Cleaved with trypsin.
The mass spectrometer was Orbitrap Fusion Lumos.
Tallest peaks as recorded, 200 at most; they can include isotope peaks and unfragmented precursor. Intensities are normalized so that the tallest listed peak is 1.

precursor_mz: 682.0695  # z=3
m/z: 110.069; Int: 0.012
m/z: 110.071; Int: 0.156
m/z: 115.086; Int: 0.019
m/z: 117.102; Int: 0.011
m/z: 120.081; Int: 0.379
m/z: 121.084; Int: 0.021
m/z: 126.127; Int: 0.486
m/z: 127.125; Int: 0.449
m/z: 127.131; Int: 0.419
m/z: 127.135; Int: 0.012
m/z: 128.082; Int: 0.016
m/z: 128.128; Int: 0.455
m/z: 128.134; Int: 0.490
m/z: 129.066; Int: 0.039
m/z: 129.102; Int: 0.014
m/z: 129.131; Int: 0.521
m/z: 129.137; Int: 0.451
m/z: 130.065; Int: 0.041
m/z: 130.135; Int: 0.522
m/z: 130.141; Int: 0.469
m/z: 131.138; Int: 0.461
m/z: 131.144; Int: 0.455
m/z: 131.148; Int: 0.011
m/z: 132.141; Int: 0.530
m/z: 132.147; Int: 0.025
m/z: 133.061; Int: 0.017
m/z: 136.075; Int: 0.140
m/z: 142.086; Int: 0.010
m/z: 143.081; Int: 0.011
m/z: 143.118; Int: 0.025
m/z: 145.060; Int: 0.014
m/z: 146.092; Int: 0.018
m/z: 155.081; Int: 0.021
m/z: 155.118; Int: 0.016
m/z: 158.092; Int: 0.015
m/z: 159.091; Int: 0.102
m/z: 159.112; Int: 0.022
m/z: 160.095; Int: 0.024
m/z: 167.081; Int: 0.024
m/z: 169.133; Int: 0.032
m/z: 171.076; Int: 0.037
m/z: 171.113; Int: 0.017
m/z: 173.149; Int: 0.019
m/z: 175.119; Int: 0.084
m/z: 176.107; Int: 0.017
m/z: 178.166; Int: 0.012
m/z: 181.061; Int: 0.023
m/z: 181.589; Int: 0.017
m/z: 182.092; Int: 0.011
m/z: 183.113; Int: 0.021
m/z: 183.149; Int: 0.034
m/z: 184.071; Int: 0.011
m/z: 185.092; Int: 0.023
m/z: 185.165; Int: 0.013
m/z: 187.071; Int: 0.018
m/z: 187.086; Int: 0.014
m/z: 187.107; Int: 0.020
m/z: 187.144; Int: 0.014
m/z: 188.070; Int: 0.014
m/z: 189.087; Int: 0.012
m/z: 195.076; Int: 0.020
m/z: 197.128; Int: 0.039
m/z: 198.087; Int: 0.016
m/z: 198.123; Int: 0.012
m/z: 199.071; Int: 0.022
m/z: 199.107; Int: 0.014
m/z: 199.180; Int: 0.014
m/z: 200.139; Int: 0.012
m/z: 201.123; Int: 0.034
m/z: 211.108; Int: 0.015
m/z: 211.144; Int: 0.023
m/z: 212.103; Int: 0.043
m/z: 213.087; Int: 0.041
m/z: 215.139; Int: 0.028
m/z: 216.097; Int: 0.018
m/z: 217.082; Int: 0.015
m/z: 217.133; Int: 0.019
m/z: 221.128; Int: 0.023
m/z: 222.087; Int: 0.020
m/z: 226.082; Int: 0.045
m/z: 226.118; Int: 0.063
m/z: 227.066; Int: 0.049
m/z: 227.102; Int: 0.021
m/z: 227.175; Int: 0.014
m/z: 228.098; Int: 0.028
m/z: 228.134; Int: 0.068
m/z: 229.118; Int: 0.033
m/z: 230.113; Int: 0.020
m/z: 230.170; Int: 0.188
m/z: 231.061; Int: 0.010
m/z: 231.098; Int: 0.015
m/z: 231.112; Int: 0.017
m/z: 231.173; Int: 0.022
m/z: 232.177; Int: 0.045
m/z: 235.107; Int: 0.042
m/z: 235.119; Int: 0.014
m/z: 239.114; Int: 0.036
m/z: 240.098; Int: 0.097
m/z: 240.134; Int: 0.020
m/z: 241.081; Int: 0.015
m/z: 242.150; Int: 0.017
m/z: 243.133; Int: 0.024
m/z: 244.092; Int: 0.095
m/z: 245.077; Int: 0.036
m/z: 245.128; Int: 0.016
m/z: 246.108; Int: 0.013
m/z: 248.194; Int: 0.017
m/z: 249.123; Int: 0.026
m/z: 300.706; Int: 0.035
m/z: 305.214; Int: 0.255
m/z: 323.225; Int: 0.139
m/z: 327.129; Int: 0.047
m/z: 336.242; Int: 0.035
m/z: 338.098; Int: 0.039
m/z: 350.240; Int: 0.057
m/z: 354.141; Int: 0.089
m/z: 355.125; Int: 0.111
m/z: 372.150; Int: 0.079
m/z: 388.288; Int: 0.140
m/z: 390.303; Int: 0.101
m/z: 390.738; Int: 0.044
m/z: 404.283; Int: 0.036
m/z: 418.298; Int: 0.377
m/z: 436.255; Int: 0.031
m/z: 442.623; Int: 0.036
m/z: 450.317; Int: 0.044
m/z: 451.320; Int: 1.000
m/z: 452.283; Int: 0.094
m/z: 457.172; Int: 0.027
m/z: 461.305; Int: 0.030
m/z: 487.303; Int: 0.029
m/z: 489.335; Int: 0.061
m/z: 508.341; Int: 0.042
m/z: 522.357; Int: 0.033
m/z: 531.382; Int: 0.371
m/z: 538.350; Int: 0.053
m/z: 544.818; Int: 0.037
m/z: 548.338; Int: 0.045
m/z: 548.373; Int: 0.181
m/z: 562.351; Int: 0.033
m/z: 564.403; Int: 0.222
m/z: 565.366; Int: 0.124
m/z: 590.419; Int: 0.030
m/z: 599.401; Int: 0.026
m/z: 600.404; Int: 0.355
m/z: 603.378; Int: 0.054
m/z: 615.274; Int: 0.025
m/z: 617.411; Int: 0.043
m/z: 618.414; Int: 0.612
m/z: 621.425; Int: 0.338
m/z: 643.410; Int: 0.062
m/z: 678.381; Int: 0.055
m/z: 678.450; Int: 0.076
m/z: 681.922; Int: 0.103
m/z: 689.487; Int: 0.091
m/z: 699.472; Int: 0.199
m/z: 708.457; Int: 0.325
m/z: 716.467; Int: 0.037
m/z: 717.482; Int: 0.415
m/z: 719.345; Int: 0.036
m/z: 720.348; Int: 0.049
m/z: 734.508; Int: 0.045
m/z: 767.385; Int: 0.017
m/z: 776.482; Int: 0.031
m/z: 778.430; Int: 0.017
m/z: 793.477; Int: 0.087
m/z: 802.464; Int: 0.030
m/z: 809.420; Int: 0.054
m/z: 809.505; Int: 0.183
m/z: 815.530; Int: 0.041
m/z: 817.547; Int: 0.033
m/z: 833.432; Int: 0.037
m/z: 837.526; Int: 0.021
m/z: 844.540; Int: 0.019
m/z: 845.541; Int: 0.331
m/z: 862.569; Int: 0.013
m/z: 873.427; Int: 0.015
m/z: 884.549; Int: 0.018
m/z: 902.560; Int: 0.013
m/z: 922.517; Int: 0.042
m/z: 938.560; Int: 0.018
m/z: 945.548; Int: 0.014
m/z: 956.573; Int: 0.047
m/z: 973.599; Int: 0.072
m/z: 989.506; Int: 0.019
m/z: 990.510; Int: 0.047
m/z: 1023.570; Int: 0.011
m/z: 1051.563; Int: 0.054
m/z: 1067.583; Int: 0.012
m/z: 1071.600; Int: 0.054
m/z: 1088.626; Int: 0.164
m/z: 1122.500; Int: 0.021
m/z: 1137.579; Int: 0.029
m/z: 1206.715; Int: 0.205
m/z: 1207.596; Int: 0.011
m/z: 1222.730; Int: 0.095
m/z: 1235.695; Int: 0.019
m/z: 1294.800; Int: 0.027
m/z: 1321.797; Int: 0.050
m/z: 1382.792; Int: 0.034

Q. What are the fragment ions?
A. 451.320 is y1 +K(tmtpro) | 564.403 is y2 +L | 621.425 is y3 +G | 708.457 is y4 +S | 809.505 is y5 +T | 956.573 is y6 +F | 1071.600 is y7 +D | 418.298 is b1 +(tmtpro)-L | 531.382 is b2 +L | 618.414 is b3 +S | 717.482 is b4 +V | 845.541 is b5 +Q | 973.599 is b6 +Q | 1088.626 is b7 +D | 1235.695 is b8 +F | 938.560 is y6-H2O | 600.404 is b3-H2O | 699.472 is b4-H2O | 390.303 is a1 | 590.419 is a3 | 689.487 is a4 | 817.547 is a5 | 143.118 is GL-CO internal | 145.060 is SG internal | 159.112 is SV-CO internal | 171.076 is TS-H2O internal | 171.113 is GL internal | 183.113 is LS-H2O internal | 187.107 is SV internal | 189.087 is TS internal | 200.139 is VQ-CO internal | 201.123 is LS internal | 216.097 is QD-CO internal | 221.128 is FT-CO internal | 228.098 is TSG-H2O internal | 228.134 is VQ internal | 231.112 is FT-H2O internal | 244.092 is QD internal | 246.108 is TSG internal | 249.123 is FT internal | 372.150 is QQD internal | 120.081 is imm(F) | 305.214 is tag ion | 126.127 is reporter | 127.125 is reporter | 127.131 is reporter | 127.135 is reporter | 128.128 is reporter | 128.134 is reporter | 129.131 is reporter | 129.137 is reporter | 130.135 is reporter | 130.141 is reporter | 131.138 is reporter | 131.144 is reporter | 131.148 is reporter | 132.141 is reporter | 132.147 is reporter | 121.084 is imm(F) isotope

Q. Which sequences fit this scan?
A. (tmtpro)-LLSVQQDFTSGLK(tmtpro) 99%

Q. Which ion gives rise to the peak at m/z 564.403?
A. Ion: y2. m/z: 564.403. Corresponds to the last 2 residues (LK), charge 1+.